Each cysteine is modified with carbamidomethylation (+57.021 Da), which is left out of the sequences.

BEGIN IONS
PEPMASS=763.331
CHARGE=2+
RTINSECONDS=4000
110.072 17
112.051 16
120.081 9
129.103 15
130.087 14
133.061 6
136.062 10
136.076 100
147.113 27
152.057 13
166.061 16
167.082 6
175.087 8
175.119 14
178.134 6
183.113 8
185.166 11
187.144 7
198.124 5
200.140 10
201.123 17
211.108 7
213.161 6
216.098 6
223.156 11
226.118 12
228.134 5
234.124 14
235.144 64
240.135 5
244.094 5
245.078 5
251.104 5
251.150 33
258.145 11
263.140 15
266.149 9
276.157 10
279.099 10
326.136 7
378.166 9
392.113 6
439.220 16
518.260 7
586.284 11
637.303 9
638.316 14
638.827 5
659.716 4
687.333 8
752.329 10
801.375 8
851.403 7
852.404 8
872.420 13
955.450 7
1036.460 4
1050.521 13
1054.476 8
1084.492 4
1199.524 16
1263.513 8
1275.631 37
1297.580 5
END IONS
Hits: {"VYDEM(ox)ANTFYEK": "99%"}
Mods: oxidation on M5
Chemical formula: C68H96N14O24S
Calculated mass: 1524.6443 Da
Explained intensity: 46%
Bond coverage: 9 of 11
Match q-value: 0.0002
Precursor neutral mass: 1524.647 Da
Residues the ladder does not order: V1-Y2, E4-M5
Assigned peaks:
m/z 136.076: imm. Y
m/z 235.144: a2
m/z 147.113: y1
m/z 1199.524: y10-CH4SO
m/z 439.220: y3
m/z 129.103: y1-H2O
m/z 263.140: b2
m/z 130.087: y1-NH3
m/z 872.420: y7
m/z 258.145: y2-H2O
m/z 586.284: y4
m/z 276.157: y2
m/z 120.081: imm. F
m/z 378.166: b3
m/z 1263.513: y10
m/z 801.375: y6
m/z 687.333: y5
m/z 955.450: y8-CH4SO
m/z 392.113: internal DEM(ox)
m/z 1084.492: y9-CH4SO

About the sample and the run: Organisms in this study: Caenorhabditis elegans and Homo sapiens. Protease used: trypsin. Peptides were fragmented with HCD and the spectra were recorded on Q Exactive HF.